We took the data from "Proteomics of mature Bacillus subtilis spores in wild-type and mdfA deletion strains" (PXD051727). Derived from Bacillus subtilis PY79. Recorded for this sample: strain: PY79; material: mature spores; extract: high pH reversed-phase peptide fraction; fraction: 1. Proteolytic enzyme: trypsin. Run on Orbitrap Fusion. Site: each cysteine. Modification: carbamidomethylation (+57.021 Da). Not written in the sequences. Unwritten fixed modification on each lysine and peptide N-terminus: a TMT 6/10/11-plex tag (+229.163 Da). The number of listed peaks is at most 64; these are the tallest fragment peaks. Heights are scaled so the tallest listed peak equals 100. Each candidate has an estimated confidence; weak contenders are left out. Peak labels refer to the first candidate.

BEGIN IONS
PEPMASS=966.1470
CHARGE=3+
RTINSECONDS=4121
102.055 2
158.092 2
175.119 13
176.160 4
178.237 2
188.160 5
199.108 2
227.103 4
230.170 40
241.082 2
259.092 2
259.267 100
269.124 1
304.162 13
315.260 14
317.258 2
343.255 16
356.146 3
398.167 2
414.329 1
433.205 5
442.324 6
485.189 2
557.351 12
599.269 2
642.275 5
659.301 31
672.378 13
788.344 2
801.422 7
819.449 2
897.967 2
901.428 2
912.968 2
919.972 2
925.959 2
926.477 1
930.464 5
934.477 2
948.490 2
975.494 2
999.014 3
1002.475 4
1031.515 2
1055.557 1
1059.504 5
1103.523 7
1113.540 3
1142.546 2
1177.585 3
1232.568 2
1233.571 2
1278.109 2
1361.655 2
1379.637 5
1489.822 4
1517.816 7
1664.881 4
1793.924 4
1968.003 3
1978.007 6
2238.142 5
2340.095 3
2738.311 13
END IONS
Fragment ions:
y(1): 175.119
y(2): 304.162
y(3): 433.205
y(5): 659.301
y(6): 788.344
y(7): 901.428
y(8): 1002.475
y(9): 1103.523
y(10): 1232.568
y(11): 1379.637
y(17): 2340.095
b(1): 343.255
b(2): 442.324
b(3): 557.351
b(4): 672.378
b(5): 801.422
b(6): 930.464
b(7): 1059.504
b(9): 1517.816
b(10): 1664.881
b(11): 1793.924
b(15): 2238.142
y(1)-NH3: 158.092
y(5)-NH3: 642.275
b(8)-H2O: 1142.546
b(13)-H2O: 1978.007
a(1): 315.260
a(2): 414.329
a(7): 1031.515
a(9): 1489.822
EP-CO internal: 199.108
EP internal: 227.103
EE-H2O internal: 241.082
EE internal: 259.092
EPE internal: 356.146
EPEE internal: 485.189
imm. E: 102.055
cleaved tag: 230.170
y(10) isotope: 1233.571
Plausible peptides:
1. IVDDEEETKFETTLEPEEER (confidence 0.99)
Modified residues: only the fixed ones | Elemental formula: C119[13C]8H200N26[15N]2O48 | Error: -3.0 ppm | Share of listed intensity explained: 62% | Cleavages seen: 17 of 19 | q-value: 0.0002 | Species: Bacillus subtilis